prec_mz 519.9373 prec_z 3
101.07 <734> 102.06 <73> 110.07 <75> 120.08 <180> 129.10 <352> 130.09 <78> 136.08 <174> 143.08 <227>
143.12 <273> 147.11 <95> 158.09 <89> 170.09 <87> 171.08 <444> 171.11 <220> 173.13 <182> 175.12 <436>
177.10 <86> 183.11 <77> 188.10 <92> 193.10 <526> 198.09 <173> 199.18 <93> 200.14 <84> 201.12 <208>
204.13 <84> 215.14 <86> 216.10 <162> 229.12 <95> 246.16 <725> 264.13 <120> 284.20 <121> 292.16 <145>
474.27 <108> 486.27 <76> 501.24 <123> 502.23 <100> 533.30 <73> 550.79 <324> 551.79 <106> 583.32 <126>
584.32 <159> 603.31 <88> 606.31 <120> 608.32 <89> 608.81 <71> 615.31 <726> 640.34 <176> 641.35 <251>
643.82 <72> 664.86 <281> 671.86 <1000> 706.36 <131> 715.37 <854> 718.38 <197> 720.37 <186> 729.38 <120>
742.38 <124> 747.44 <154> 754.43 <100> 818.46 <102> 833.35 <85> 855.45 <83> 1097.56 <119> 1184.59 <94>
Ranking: unidentified

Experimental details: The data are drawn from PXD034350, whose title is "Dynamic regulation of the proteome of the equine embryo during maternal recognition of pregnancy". Species sampled: Equus caballus. Embryo samples concentrated on 10K Amicon filters, short SDS-PAGE, in-gel reduction, alkylation, LysC and trypsin digestion; nano-LC on a 50 cm C18 EasySpray column coupled to a Q Exactive HF-X, data-dependent acquisition, MaxQuant analysis. The digest was prepared with trypsin. Fragmentation was carried out by HCD.